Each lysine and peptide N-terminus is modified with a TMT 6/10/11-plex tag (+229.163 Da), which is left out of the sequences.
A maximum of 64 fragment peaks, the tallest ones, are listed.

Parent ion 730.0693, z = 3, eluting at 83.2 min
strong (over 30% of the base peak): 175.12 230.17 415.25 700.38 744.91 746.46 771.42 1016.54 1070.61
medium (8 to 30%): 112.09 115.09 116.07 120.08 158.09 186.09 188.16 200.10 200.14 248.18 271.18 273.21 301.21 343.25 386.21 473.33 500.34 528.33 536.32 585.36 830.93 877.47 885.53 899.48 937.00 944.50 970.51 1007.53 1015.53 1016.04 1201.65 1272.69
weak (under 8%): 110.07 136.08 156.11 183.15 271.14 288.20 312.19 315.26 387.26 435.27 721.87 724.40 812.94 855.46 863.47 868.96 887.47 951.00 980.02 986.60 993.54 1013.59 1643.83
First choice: ANIGDAQAMGQRPITFLR (0.99)
Molecular formula: C92[13C]4H159N28[15N]O27S | Precursor error: +3.4 ppm | Share of listed intensity explained: 77% | Observed mass: 2187.186 Da | Residues the ladder does not order: M9-R12, P13-I14
Ion assignments: [(112.09, "R-NH3 immonium"), (120.08, "F immonium"), (158.09, "y1-NH3"), (175.12, "y1"), (186.09, "int(GQ)"), (200.10, "int(AQ)"), (230.17, "whole tag"), (271.14, "int(AQA)"), (271.18, "y2-NH3"), (273.21, "a1"), (288.20, "y2"), (301.21, "b1"), (312.19, "int(PIT)"), (387.26, "a2"), (415.25, "b2"), (435.27, "y3"), (500.34, "a3"), (528.33, "b3"), (536.32, "y4"), (585.36, "b4"), (700.38, "b5"), (721.87, "b12++"), (724.40, "precursor-NH3+++"), (744.91, "y13++"), (746.46, "y6"), (771.42, "b6"), (830.93, "y15++"), (868.96, "b15-NH3++"), (877.47, "b15++"), (885.53, "y7-NH3"), (887.47, "y16++"), (899.48, "b7"), (944.50, "y17++"), (951.00, "b16++"), (970.51, "b8"), (1013.59, "y8-NH3"), (1070.61, "y9-NH3"), (1201.65, "y10-NH3"), (1272.69, "y11-NH3"), (1643.83, "y15-NH3")]

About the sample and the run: The specimen is from Homo sapiens. The protease here was trypsin. Tandem mass spectra were obtained on LTQ Orbitrap by means of HCD fragmentation.